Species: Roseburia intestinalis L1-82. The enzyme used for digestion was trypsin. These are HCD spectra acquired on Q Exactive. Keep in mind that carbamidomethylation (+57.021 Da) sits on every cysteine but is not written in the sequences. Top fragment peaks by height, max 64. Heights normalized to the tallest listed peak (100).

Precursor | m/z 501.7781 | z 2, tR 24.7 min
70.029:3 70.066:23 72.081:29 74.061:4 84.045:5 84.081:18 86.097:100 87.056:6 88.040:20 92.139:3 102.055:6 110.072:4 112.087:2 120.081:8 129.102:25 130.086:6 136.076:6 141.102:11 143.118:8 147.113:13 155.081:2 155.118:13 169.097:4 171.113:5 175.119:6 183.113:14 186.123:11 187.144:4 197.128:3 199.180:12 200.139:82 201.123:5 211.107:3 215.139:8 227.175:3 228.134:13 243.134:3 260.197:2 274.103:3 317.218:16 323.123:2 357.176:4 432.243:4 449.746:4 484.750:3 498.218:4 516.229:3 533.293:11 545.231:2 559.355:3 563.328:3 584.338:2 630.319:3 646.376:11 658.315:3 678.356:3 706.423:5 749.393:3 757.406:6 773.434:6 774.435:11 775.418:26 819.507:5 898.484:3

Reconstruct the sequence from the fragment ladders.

Precursor m/z = 501.7781, charge = 2+, neutral mass = 1001.542 Da.

y series | from C-terminus | start H2O + H+ (19.018):
y1 147.113: +128.095 = K
y2 260.197: +113.084 = L/I
y3 317.218: +57.021 = G
y4 432.243: +115.025 = D
y5 533.293: +101.050 = T
y6 646.376: +113.083 = L/I
y7 775.418: +129.042 = E
Step from the final y ion to the whole peptide (MH+): 227.13 = a gap that may be A + R, or L/I + N, or Q + V (this step gives no order)

Stepping through the b ions from the N-terminus, beginning from a proton (1.007):
b2 228.134: +227.127 = a gap that may be A + R, or L/I + N, or Q + V (this step gives no order)
b3 357.176: +129.042 = E

Combined: <gap 227.127>ELTDGLK. These steps give only the mass of each gap. L = Leu or Ile.

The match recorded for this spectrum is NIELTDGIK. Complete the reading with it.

- NI: calculated 227.127, observed 227.127
Its calculated mass is 1001.539 Da, and the precursor gives 1001.542.

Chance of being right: 0.99
Fragment ions: 147.113 y1 | 260.197 y2 | 317.218 y3 | 432.243 y4 | 533.293 y5 | 646.376 y6 | 775.418 y7 | 228.134 b2 | 357.176 b3 | 129.102 y1-H2O | 130.086 y1-NH3 | 757.406 y7-H2O | 211.107 b2-NH3 | 87.056 a1 | 200.139 a2 | 143.118 internal-GI-CO | 171.113 internal-GI | 187.144 internal-LT-CO | 197.128 internal-LT-H2O | 215.139 internal-LT | 243.134 internal-IE | 274.103 internal-TDG | 74.061 imm(T) | 84.045 imm(E-H2O) | 84.081 imm(K-NH3) | 86.097 imm(L/I) | 88.040 imm(D) | 102.055 imm(E)